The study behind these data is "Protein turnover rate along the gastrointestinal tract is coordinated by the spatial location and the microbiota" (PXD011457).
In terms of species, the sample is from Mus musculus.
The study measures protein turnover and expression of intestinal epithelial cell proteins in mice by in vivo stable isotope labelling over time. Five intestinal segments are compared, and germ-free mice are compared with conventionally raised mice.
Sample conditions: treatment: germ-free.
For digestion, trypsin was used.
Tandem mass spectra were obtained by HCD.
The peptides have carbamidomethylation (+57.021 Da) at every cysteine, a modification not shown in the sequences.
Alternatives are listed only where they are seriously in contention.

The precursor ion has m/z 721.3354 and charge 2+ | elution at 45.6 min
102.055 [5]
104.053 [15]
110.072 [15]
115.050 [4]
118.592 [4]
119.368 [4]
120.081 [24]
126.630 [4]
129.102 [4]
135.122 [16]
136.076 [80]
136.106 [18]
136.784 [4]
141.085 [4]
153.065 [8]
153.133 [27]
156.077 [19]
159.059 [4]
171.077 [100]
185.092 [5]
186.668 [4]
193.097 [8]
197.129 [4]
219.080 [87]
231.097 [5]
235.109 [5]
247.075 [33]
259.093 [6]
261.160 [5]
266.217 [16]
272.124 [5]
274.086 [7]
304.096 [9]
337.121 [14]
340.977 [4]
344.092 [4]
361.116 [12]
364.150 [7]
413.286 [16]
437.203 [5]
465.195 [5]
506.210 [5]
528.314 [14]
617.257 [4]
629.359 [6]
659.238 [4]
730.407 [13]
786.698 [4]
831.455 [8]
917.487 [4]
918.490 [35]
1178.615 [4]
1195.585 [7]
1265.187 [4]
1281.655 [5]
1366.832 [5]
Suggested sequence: DMGGYSTTTDFIK[+6.0201] - confident
Modified residues: a heavy SILAC label on K13
Calculated monoisotopic mass: 1440.6538 Da
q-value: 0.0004
Source protein: Isocitrate dehydrogenase [NAD] subunit, mitochondrial (Idh3b, Q91VA7)
Neutral mass: 1440.656 Da
Peak annotations:
153.133,y1
266.217,y2
413.286,y3
528.314,y4
629.359,y5
730.407,y6
831.455,y7
918.490,y8
1195.585,y11
247.075,b2
304.096,b3
361.116,b4
135.122,y1-H2O
136.106,y1-NH3
219.080,a2
115.050,internal GG
261.160,internal FI
364.150,internal TDF
465.195,internal TTDF
104.053,imm(M)
120.081,imm(F)
136.076,imm(Y)